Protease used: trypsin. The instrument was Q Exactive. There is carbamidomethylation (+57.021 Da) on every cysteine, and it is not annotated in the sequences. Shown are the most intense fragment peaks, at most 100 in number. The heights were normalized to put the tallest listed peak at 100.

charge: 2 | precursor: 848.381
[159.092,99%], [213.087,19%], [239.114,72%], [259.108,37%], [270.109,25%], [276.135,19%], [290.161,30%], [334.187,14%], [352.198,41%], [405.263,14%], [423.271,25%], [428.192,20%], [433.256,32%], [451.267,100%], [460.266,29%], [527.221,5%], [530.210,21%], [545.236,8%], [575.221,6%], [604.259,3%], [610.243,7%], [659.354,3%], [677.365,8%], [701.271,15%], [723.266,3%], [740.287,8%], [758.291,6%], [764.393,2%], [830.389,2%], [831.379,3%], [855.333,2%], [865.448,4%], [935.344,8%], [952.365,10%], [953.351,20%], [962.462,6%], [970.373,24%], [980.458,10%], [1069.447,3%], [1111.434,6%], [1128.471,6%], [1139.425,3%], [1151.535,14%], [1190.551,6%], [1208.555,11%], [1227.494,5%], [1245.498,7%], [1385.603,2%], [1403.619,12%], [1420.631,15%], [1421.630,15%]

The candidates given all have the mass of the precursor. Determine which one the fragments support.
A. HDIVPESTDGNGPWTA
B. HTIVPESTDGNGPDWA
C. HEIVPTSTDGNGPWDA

Answer: B
Matched fragment ions of the b and y series: 0 for A, 12 for B and 7 for C.

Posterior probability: 99%
Ion assignments: 451.267 [b4+], 159.092 [imm. W], 239.114 [b2+], 352.198 [b3+], 433.256 [b4-H2O+], 270.109 [internal GPD], 423.271 [a4+], 530.210 [internal PESTD], 276.135 [y2+], 213.087 [internal PD], 1421.630 [b14+ isotope], 1420.631 [b14+], 334.187 [b3-H2O+], 1151.535 [b11+], 1403.619 [b14-NH3+], 1208.555 [b12+], 545.236 [y5+], 677.365 [b6+], 1245.498 [y12+], 962.462 [b9-H2O+], 1190.551 [b12-H2O+], 1227.494 [y12-H2O+], 527.221 [y5-H2O+], 865.448 [b8+], 659.354 [b6-H2O+], 764.393 [b7+]